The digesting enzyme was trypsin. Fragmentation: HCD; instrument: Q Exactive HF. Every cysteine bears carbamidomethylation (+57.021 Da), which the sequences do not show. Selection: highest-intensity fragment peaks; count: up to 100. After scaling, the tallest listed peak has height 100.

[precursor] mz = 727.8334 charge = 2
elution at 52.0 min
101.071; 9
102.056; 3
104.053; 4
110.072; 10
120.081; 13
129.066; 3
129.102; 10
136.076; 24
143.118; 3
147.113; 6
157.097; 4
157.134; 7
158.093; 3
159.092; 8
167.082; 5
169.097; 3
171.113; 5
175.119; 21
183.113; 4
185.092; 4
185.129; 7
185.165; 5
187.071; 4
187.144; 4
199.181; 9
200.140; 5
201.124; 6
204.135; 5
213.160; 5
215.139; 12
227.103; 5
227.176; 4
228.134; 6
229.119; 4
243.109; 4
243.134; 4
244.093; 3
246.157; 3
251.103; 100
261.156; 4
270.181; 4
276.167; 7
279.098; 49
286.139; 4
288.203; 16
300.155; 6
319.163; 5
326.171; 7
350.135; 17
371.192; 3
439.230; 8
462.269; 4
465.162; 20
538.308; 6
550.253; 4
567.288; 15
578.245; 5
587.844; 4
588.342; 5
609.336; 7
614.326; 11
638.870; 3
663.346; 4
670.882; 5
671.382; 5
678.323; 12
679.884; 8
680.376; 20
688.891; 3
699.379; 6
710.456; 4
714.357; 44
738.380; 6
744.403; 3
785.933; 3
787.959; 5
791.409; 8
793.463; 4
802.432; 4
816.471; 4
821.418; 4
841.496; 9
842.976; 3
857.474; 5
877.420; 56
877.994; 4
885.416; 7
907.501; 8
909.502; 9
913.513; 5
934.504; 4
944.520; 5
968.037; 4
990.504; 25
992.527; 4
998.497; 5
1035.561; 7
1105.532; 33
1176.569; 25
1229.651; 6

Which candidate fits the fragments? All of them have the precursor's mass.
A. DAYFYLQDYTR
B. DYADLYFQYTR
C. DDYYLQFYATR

Result: B, DYADLYFQYTR.

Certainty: 0.99
Assignments: 175.119 [y1] | 276.167 [y2] | 439.230 [y3] | 567.288 [y4] | 714.357 [y5] | 877.420 [y6] | 990.504 [y7] | 1105.532 [y8] | 1176.569 [y9] | 279.098 [b2] | 350.135 [b3] | 465.162 [b4] | 578.245 [b5] | 158.093 [y1-NH3] | 251.103 [a2] | 550.253 [a5] | 187.071 [int. AD] | 201.124 [int. DL-CO] | 229.119 [int. DL] | 300.155 [int. ADL] | 101.071 [imm Q] | 120.081 [imm F] | 136.076 [imm Y]